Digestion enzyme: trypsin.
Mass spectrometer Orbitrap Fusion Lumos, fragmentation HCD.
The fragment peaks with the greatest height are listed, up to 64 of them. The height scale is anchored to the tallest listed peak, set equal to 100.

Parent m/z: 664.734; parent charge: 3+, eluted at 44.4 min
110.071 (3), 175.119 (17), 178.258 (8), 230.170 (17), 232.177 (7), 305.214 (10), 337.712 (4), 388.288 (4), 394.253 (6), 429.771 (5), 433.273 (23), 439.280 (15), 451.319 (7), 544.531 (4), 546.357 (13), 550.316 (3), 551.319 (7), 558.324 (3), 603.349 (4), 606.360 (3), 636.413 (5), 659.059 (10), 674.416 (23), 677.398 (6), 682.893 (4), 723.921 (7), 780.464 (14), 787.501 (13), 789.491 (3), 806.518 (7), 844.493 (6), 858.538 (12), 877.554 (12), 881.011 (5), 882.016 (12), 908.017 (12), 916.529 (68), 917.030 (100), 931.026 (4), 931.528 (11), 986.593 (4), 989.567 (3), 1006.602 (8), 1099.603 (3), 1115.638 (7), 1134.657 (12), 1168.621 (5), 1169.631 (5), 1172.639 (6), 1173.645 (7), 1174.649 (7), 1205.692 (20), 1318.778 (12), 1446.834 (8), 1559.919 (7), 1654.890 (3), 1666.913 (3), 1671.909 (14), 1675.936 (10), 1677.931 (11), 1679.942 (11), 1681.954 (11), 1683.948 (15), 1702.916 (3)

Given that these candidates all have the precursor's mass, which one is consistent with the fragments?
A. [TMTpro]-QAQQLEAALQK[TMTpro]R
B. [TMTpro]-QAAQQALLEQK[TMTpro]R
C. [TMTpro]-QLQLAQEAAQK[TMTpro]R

[TMTpro]-QLQLAQEAAQK[TMTpro]R, option C.

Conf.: 99%
Ions assigned:
mz,ion
175.119,y1+
305.214,intact tag
433.273,b1+
439.280,y5++
546.357,b2+
603.349,y8++
659.059,precursor-NH3+++
674.416,b3+
723.921,y10++
780.464,y11++
787.501,b4+
789.491,y4-NH3+
806.518,y4+
858.538,b5+
877.554,y5+
986.593,b6+
989.567,y6-NH3+
1006.602,y6+
1115.638,b7+
1134.657,y7+
1205.692,y8+
1318.778,y9+
1446.834,y10+
1559.919,y11+